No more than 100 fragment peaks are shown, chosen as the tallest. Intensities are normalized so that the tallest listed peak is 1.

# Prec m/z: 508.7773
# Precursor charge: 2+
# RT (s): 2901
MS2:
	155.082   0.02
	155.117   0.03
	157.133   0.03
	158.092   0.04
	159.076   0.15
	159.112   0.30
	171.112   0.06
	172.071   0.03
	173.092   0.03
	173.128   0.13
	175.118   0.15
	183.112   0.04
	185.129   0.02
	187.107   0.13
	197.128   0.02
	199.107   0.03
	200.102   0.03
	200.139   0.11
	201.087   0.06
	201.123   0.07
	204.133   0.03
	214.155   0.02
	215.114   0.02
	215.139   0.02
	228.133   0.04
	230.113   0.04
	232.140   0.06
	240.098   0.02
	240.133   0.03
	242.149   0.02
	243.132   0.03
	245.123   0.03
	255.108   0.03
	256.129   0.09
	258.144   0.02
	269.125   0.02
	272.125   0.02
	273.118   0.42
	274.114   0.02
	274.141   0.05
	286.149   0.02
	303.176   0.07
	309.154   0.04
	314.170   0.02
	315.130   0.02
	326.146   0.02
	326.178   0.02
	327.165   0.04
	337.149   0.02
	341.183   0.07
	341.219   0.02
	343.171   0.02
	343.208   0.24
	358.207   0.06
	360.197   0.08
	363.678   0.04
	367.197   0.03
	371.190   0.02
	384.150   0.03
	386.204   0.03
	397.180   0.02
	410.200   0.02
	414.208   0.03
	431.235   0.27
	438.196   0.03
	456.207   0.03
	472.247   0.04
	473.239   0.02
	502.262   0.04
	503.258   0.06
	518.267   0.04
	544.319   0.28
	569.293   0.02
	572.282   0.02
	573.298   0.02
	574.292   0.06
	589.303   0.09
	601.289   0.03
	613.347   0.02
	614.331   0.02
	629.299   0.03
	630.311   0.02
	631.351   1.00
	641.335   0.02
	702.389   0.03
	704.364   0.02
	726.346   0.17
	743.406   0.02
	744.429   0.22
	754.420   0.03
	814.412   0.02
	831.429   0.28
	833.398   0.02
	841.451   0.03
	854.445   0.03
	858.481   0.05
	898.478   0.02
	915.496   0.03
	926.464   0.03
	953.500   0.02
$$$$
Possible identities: {"TGNISLAQGR": "near certain"}
Modifications: none
Formula: C41H73N15O15
Backbone bonds with an ion: 9 of 9
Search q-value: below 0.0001
Protein match: Serine--glyoxylate transaminase, putative (SPO3029, Q5LP23)
Order not fixed by the main ion series: none
Ions assigned: int(LA-28) (157.13); y(1)-17 (158.09); b(2) (159.08); int(GN) (172.07); int(IS-28) (173.13); y(1) (175.12); int(IS-18) (183.11); int(LA) (185.13); int(AQ) (200.10); int(NI-28) (200.14); int(IS) (201.12); y(2)-17 (215.11); int(NI) (228.13); y(2) (232.14); a(3) (245.12); b(3)-18 (255.11); b(3) (273.12); y(3)-17 (343.17); a(4) (358.21); y(3) (360.20); b(4) (386.20); y(4)-17 (414.21); y(4) (431.24); b(5)-17 (456.21); b(5) (473.24); y(5) (544.32); b(6)-17 (569.29); y(6) (631.35); y(7) (744.43); y(8)-17 (841.45); y(8) (858.48); y(9)-17 (898.48); y(9) (915.50)
Probably co-isolated: SVSLGAAEQR [z=2] - b(2) (187.11); b(3) (274.14); y(2) (303.18); y(4) (503.26); y(5) (574.29); y(8) (831.43)

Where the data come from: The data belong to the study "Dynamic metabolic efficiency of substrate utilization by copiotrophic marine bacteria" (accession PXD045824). Species in the dataset: Alteromonas macleodii and Ruegeria pomeroyi DSS-3. Recorded for this sample: strain: DSS-3; material: cells; medium: acetate. The proteins had been digested by trypsin. MS instrument: Orbitrap Fusion.